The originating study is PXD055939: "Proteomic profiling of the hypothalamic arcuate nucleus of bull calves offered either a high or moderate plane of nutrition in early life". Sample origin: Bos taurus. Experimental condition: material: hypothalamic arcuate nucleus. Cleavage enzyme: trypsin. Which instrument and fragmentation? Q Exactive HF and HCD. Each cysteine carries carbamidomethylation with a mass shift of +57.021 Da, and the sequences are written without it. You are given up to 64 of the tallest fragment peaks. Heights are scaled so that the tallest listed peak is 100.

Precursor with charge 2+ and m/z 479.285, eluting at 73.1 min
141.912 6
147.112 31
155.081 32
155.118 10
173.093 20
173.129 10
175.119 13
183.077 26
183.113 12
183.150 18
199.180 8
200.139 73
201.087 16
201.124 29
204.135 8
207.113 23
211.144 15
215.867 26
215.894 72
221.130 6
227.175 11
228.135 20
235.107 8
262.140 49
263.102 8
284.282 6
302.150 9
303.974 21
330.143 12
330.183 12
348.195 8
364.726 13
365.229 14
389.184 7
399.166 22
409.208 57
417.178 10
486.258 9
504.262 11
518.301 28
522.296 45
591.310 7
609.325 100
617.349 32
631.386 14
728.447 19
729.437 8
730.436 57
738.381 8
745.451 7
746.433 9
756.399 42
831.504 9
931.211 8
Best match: VQLLIEDK (confidence 95%)
Elemental formula: C43H76N10O14
Theoretical neutral mass: 956.5542 Da
Intensity explained: 24%
Source protein: Cell adhesion molecule DSCAML1 (DSCAML1, A0A3Q1MBU3)
Observed mass: 956.555 Da
Labelled peaks:
  147.112 y1
  200.139 a2
  228.135 b2
  262.140 y2
  486.258 y4-H2O
  504.262 y4
  617.349 y5
  730.436 y6